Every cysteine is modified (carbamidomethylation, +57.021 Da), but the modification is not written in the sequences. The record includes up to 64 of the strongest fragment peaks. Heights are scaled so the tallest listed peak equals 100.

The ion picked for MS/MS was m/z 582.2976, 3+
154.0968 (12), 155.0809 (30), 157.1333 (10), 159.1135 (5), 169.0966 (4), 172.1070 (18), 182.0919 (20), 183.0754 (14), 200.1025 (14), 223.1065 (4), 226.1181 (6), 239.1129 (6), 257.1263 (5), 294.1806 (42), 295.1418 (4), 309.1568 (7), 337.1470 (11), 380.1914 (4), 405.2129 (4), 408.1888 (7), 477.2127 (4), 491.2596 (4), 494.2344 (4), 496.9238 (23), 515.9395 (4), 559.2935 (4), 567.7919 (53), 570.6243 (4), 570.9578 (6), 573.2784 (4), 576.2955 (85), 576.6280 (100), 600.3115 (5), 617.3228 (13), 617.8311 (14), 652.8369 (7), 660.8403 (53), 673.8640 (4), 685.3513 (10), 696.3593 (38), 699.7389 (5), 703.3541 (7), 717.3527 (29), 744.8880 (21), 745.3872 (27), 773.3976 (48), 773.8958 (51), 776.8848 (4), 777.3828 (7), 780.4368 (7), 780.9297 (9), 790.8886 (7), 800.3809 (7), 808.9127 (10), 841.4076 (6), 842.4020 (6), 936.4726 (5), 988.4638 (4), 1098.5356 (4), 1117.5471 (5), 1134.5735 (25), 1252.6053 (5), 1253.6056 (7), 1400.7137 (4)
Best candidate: QAGPASVPLRSEEEFK [high, 99%]
Modified residues: none | Formula: C76H121N21O26 | Precursor mass error: -4.7 ppm | Explained intensity: 80% | Backbone bonds with an ion: 8 of 15 | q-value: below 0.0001 | Order taken from the database: P8-E14, F15-K16
Fragment matches:
mz,ion
576.6280,parent-NH3+++
576.2955,parent-H2O+++
567.7919,y(9)++
660.8403,y(11)++
773.8958,y(14)++ isotope
773.3976,y(14)++
294.1806,y(2)
696.3593,y(12)++
155.0809,internal GP
717.3527,b(14)-H2O++
745.3872,y(13)++ isotope
1134.5735,y(9)
496.9238,y(13)+++
744.8880,y(13)++
182.0919,b(2)-H2O
172.1070,a(2)
200.1025,b(2)
183.0754,b(2)-NH3
617.3228,y(10)++
337.1470,b(4)-NH3
808.9127,y(15)++
652.8369,b(13)-H2O++
408.1888,b(5)-NH3
790.8886,b(15)-H2O++
226.1181,internal AGP
239.1129,b(3)-H2O
257.1263,b(3)
1117.5471,y(9)-NH3
169.0966,internal PA
405.2129,y(3)-H2O
494.2344,b(6)-H2O

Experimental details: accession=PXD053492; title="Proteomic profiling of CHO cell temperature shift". Taxon: Cricetulus griseus. Sample conditions: strain: CHO-K1 (monoclonal antibody producing); material: cells; medium: SFM-II; treatment: temperature shift to 31 °C. The peptides result from digestion with trypsin. Recorded with HCD fragmentation (instrument: Orbitrap Eclipse).